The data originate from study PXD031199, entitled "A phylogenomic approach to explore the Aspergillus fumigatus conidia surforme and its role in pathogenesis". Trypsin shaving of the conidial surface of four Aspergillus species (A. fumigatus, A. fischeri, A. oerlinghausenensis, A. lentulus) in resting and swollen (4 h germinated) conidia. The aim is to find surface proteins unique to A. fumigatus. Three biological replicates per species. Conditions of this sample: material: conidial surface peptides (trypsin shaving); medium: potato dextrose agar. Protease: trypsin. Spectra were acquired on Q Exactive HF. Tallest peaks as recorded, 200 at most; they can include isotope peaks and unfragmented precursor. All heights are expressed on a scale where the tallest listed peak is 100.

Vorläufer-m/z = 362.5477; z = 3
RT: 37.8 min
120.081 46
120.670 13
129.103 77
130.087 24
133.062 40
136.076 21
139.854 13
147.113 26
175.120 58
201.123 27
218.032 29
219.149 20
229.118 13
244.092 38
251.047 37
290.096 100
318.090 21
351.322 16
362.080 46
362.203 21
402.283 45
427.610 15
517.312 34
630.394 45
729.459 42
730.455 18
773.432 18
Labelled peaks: y1 = 175.120; a2 = 201.123; b2 = 229.118; y3 = 402.283; y4 = 517.312; y5 = 630.394; y6 = 729.459
Rank 1: IDQVLDKVR, 98%
Mods: none; Calculated monoisotopic mass: 1084.6241 Da; Explained intensity: 29%; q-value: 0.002; Cleavage: one end was not made by the enzyme; Stretches of unproven order: I1-D2, K7-V8